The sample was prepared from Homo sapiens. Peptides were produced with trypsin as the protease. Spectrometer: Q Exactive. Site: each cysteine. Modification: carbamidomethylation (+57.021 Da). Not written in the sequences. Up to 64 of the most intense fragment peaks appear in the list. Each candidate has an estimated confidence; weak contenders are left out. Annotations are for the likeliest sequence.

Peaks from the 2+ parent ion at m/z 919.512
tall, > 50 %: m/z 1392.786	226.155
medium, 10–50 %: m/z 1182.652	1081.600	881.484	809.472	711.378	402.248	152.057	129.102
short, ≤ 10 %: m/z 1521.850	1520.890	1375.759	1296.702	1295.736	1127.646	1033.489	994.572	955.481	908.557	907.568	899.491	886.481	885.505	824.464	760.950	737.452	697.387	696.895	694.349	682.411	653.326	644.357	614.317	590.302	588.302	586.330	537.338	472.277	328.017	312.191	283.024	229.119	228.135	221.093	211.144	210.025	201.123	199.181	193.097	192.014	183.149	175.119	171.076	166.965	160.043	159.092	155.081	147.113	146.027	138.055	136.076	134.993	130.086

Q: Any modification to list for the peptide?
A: No modifications to list.

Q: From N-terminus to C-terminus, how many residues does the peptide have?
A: Residue count: 17.

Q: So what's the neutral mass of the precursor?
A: The m/z less the proton mass (1.00728), all multiplied by 2, is 1837.009 Da.

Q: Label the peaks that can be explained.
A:
175.119 → y1 +R
402.248 → y3 +VQ
711.378 → y6 +PPD
824.464 → y7 +L
881.484 → y8 +G
994.572 → y9 +L
1081.600 → y10 +S
1182.652 → y11 +T
1295.736 → y12 +L
1392.786 → y13 +P
696.895 → y13++
1520.890 → y14 +K
760.950 → y14++
809.472 → y15++ +P
221.093 → b2 +GY
1127.646 → b11
694.349 → y6-NH3
1375.759 → y13-NH3
193.097 → a2
183.149 → int PL-CO
201.123 → int SL
211.144 → int PL
226.155 → int PK
228.135 → int VQ
312.191 → int PLT
537.338 → int PKPLT
136.076 → immonium Y

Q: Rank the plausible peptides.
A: GYPKPLTSLGLPPDVQR
Chance of being right: 0.99